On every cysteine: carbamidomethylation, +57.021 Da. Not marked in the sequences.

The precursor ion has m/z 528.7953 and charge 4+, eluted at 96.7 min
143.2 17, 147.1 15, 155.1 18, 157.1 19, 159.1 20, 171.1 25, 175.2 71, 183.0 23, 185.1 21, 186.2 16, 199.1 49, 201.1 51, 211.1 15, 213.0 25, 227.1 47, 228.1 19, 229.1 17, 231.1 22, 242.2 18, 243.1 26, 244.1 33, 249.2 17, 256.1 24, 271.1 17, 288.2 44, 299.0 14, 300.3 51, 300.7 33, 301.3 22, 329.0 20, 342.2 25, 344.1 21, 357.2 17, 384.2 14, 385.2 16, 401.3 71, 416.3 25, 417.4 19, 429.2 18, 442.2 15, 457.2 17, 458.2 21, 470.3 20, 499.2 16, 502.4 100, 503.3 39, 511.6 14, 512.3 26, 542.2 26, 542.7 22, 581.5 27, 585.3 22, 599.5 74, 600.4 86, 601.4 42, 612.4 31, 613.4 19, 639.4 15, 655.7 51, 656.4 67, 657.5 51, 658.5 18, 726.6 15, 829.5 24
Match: AALKDLIDKDPEFGPTLLR, probability 0.99
Precursor mass error: -5.0 ppm; Matched intensity: 35%; Bonds covered: 9 of 18; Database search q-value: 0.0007; From protein: Cytochrome c peroxidase, mitochondrial (AB1Y20_011687, A0AB34IJ87); Order not fixed by the main ion series: A1-L3, K4-L6, I7-E12
Matched peaks: y4 502.4 | y5 599.5 | y3 401.3 | y1 175.2 | y6 656.4 | b12++ 655.7 | y5++ 300.3 | y2 288.2 | y4 isotope 503.3 | b6 612.4 | b3 256.1 | y1-H2O 157.1 | y6-NH3 639.4

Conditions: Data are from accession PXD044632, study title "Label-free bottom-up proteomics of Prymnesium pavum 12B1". The sample is from Prymnesium parvum. Sample conditions: strain: 12B1; material: lyophilized cell pellet; extract: tryptic peptides (urea/SDS lysate). Proteins were subjected to digestion with trypsin. Fragment spectra were generated by HCD and measured on Orbitrap Fusion. Fragments were measured at unit resolution, so match them within 0.5 m/z.